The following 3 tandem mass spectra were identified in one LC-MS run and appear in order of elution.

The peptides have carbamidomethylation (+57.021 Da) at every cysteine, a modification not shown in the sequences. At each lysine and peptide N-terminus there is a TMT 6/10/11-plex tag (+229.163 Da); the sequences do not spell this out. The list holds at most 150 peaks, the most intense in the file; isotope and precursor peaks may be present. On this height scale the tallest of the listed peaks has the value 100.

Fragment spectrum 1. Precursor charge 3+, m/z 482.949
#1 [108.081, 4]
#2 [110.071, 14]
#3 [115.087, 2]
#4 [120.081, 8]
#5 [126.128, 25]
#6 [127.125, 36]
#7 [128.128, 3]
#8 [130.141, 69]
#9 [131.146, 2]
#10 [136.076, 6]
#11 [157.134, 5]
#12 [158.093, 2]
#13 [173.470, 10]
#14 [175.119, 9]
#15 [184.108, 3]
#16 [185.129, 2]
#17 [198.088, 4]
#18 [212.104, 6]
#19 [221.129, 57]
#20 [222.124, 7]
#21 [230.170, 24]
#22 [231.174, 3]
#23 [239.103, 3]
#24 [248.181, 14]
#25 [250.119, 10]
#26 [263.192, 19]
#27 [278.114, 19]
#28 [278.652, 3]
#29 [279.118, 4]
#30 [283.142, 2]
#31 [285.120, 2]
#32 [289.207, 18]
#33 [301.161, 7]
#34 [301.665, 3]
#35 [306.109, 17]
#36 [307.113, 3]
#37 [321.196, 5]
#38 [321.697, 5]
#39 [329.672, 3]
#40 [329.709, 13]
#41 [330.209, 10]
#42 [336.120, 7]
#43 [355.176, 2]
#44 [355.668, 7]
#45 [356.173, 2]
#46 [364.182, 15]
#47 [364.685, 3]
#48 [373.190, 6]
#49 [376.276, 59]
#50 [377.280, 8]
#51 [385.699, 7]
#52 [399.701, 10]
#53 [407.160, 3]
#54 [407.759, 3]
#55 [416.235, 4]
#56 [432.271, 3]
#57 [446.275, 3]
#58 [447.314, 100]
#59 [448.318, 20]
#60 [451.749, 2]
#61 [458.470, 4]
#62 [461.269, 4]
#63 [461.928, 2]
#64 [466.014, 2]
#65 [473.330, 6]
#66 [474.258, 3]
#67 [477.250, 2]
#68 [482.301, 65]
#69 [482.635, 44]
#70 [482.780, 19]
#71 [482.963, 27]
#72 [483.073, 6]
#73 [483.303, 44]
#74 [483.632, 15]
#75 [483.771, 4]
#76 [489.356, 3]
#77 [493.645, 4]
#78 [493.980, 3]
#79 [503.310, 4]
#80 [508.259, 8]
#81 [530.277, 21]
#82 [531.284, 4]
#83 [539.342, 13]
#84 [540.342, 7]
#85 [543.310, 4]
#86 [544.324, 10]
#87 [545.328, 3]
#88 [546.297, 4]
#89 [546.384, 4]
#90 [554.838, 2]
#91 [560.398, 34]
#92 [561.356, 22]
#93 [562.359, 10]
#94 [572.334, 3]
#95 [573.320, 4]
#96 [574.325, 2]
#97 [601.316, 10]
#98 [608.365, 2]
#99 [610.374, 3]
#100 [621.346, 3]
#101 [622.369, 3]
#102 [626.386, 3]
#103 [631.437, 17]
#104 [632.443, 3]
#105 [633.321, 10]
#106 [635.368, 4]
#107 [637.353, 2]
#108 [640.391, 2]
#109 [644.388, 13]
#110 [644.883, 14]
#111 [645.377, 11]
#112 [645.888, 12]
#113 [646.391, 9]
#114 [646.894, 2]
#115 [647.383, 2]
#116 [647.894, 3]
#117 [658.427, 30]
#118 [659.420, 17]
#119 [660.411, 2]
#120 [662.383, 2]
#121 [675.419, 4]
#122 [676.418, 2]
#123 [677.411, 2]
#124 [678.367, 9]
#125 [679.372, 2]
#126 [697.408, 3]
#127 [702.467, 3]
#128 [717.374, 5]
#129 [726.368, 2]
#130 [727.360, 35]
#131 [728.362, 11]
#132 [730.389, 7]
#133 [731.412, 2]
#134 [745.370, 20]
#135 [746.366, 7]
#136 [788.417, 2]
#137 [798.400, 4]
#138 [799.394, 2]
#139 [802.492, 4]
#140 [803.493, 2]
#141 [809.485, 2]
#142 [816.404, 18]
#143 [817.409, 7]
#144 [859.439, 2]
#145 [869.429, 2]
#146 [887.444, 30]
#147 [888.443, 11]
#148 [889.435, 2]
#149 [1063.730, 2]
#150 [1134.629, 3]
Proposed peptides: {"DANAGSAAIAK": "firm"}
Formula: C56[13C]8H109N15[15N]2O20 | Calculated mass: 1445.8244 Da | Backbone bonds with an ion: 8 of 10 | Source protein: Golgi apparatus protein 1 (CHLRE_12g512000v5, A0A2K3D2H8) | Residues: 70-80 | Species: Chlamydomonas reinhardtii | Neutral mass: 1445.825 Da | Residues the ladder does not order: D1-A2, G5-S6
Marked peaks:
reporter	126.13
reporter	127.13
reporter	128.13
reporter	130.14
reporter	131.15
intact tag	230.17
intact tag isotope	231.17
y1+	376.28
y1+ isotope	377.28
b2+	416.24
y2+	447.31
y2+ isotope	448.32
b3+	530.28
b3+ isotope	531.28
y10-NH3++	543.31
y3+	560.40
a4+	573.32
a4+ isotope	574.33
b4+	601.32
y4+	631.44
y4+ isotope	632.44
y5+	702.47
a6+	717.37
b6-H2O+	727.36
b6-H2O+ isotope	728.36
b6+	745.37
b7-H2O+	798.40
b7+	816.40
b7+ isotope	817.41
b8-H2O+	869.43
b8+	887.44
b8+ isotope	888.44

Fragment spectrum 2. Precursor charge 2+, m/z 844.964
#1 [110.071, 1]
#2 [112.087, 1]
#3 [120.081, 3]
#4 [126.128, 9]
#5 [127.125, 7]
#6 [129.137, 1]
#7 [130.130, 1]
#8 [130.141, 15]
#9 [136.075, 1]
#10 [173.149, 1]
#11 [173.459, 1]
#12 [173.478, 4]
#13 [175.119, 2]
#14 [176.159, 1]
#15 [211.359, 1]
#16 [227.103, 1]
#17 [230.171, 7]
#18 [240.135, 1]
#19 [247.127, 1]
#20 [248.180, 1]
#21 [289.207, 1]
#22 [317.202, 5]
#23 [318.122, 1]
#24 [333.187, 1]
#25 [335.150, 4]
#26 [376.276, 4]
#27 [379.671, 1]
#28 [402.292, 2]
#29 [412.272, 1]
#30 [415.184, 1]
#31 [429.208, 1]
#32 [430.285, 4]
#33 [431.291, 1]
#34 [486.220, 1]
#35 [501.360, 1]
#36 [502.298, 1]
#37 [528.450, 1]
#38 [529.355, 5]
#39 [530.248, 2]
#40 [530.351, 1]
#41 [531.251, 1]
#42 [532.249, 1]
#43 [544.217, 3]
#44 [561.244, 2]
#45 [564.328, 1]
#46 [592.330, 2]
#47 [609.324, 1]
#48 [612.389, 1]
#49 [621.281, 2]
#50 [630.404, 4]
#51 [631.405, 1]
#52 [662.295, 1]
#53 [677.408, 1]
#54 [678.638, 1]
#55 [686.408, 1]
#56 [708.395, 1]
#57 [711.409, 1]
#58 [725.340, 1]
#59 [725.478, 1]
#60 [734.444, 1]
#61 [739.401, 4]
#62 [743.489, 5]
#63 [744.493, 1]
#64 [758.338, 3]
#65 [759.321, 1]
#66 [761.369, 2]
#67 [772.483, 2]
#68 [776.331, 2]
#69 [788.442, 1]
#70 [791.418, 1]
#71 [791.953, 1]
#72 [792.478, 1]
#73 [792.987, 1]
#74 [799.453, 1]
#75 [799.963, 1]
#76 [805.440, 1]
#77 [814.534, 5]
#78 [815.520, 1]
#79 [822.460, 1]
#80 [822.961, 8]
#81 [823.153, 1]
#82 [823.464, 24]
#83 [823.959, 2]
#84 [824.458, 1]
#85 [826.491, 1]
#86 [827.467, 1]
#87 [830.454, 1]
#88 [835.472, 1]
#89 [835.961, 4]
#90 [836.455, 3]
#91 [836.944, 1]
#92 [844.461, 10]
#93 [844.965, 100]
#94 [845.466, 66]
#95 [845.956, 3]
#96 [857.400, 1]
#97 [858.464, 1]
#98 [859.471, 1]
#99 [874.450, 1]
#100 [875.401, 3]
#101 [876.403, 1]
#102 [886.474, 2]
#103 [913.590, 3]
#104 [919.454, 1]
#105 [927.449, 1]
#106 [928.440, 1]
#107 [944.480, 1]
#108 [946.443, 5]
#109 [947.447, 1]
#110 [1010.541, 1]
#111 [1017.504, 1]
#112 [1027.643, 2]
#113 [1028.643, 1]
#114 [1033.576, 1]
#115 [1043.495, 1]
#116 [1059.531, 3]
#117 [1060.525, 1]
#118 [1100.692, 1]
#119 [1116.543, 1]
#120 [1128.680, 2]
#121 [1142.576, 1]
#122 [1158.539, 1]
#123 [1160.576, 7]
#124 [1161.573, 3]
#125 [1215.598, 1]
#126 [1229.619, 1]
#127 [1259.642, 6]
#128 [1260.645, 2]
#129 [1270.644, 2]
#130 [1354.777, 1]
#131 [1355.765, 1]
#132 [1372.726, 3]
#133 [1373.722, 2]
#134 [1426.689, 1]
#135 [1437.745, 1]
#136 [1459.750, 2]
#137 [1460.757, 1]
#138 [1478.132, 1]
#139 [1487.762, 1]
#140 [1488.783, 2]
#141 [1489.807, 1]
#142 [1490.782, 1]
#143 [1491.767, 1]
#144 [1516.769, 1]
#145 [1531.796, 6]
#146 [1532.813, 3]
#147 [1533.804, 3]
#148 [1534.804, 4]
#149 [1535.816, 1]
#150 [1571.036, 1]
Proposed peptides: {"SIVTLAVNTPECR": "firm"}
Formula: C69[13C]4H126N19[15N]O23S | Calculated mass: 1687.9130 Da | Backbone bonds with an ion: 11 of 12 | Source protein: Dynamin-related GTPase (CHLRE_05g245950v5, A0A2K3DS62) | Residues: 437-449 | Species: Chlamydomonas reinhardtii | Neutral mass: 1687.913 Da | Residues the ladder does not order: P10-E11
Marked peaks:
immonium R-NH3	112.09
reporter	126.13
reporter	127.13
reporter	129.14
reporter	130.13
reporter	130.14
y1+	175.12
int PE	227.10
intact tag	230.17
a1+	289.21
b1+	317.20
y2-NH3+	318.12
y2+	335.15
y6-H2O++	379.67
a2+	402.29
b2-H2O+	412.27
b2+	430.29
b2+ isotope	431.29
a3+	501.36
b3+	529.36
y4-NH3+	544.22
y4+	561.24
b4-H2O+	612.39
b4+	630.40
b4+ isotope	631.41
y5+	662.30
b5-H2O+	725.48
b5+	743.49
b5+ isotope	744.49
y6+	776.33
b6+	814.53
parent-H2O++	835.96
parent++	844.97
parent++ isotope	845.47
y7-H2O+	857.40
y7+	875.40
y7+ isotope	876.40
b7+	913.59
y8-H2O+	928.44
y8+	946.44
y8+ isotope	947.45
b8+	1027.64
b8+ isotope	1028.64
y9+	1059.53
y9+ isotope	1060.53
a9+	1100.69
b9+	1128.68
y10-H2O+	1142.58
y10+	1160.58
y10+ isotope	1161.57
y11+	1259.64
y11+ isotope	1260.65
b11+	1354.78
y12+	1372.73
y12+ isotope	1373.72

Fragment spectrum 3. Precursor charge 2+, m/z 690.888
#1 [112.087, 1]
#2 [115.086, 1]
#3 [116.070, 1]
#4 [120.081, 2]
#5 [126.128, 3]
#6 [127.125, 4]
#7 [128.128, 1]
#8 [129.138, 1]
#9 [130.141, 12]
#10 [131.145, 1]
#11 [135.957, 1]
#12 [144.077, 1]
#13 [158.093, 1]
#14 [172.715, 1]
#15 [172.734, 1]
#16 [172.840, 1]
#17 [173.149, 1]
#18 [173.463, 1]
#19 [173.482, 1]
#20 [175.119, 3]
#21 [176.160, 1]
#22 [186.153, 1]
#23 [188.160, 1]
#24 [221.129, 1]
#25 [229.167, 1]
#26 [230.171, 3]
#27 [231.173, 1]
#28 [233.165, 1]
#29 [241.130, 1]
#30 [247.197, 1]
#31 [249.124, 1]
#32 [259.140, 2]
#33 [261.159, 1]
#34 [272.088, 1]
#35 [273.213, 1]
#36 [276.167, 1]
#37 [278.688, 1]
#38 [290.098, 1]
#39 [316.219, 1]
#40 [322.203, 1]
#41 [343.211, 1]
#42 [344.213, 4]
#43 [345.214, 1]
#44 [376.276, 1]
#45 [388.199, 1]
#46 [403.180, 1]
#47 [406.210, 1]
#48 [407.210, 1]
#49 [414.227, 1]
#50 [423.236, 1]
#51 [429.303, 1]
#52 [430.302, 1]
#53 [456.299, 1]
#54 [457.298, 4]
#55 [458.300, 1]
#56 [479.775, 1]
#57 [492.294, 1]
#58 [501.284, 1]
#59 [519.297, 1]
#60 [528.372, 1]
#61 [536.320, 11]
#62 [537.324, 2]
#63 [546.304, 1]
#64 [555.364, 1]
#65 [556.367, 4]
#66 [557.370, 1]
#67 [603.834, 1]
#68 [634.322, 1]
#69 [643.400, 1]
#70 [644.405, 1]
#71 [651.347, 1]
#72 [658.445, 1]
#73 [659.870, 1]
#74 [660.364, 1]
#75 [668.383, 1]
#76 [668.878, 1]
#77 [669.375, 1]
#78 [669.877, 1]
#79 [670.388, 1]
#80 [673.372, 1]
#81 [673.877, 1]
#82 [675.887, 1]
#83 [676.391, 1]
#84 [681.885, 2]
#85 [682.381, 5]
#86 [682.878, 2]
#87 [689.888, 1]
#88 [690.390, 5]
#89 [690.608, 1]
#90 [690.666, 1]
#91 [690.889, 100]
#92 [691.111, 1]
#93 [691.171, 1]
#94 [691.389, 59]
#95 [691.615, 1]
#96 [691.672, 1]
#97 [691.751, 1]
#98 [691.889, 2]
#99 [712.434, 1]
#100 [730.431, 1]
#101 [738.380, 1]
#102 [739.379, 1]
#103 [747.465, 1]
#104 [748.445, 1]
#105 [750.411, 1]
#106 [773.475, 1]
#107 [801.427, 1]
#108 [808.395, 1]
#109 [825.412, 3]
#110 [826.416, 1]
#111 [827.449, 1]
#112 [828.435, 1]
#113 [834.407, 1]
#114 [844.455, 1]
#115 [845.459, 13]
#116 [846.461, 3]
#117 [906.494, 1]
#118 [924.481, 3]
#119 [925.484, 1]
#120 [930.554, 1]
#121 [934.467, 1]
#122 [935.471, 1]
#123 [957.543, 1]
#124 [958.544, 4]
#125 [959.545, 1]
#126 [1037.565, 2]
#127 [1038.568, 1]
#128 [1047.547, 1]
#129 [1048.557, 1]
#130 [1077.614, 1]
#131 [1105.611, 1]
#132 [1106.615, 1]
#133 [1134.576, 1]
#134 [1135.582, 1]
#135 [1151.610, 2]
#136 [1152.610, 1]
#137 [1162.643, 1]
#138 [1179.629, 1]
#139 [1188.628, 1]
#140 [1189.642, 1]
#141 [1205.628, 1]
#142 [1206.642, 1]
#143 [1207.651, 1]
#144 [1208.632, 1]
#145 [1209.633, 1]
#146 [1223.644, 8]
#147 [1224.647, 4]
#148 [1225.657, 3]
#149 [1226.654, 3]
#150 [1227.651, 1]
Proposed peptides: {"NLVSSDLFTR": "firm"}
Formula: C58[13C]4H102N15[15N]O19 | Calculated mass: 1379.7612 Da | Backbone bonds with an ion: 9 of 9 | Source protein: RNA helicase (CHLRE_04g223850v5, A8IT25) | Residues: 321-330 | Species: Chlamydomonas reinhardtii | Neutral mass: 1379.761 Da | Residues the ladder does not order: none
Marked peaks:
immonium R-NH3	112.09
immonium F	120.08
reporter	126.13
reporter	127.13
reporter	128.13
reporter	129.14
reporter	130.14
reporter	131.15
y1-NH3+	158.09
y1+	175.12
int FT-CO	221.13
intact tag	230.17
intact tag isotope	231.17
int LF-CO	233.17
int FT	249.12
y2-NH3+	259.14
int LF	261.16
int SSD-H2O	272.09
y2+	276.17
int SSD	290.10
a1+	316.22
b1+	344.21
b1+ isotope	345.21
int SSDL	403.18
y3-NH3+	406.21
y3-NH3+ isotope	407.21
y3+	423.24
a2+	429.30
a2+ isotope	430.30
b2+	457.30
b2+ isotope	458.30
y4-NH3+	519.30
a3+	528.37
y4+	536.32
y4+ isotope	537.32
b3+	556.37
b3+ isotope	557.37
y5-NH3+	634.32
b4+	643.40
b4+ isotope	644.41
y5+	651.35
parent-H2O++	681.89
parent-NH3++	682.38
parent-NH3++ isotope	682.88
parent++	690.89
parent++ isotope	691.39
b5+	730.43
y6+	738.38
y6+ isotope	739.38
y7+	825.41
y7+ isotope	826.42
b6-H2O+	827.45
b6-NH3+	828.44
b6+	845.46
b6+ isotope	846.46
y8+	924.48
y8+ isotope	925.48
a7+	930.55
b7+	958.54
b7+ isotope	959.55
y9+	1037.57
y9+ isotope	1038.57
a8+	1077.61
b8+	1105.61
b8+ isotope	1106.62

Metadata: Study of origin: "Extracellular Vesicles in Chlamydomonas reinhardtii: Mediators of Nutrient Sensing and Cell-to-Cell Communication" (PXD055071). The biological source of the sample is Chlamydomonas reinhardtii. Cells grown in TAP or nitrogen-free TAP under continuous light at 25 °C; extracellular vesicles isolated from culture medium and proteins analysed by LC-MS/MS on an Orbitrap Fusion. Sample conditions: material: extracellular vesicles from culture medium. Digestion protease: trypsin. Fragmentation was carried out by HCD, with Orbitrap Fusion as the instrument.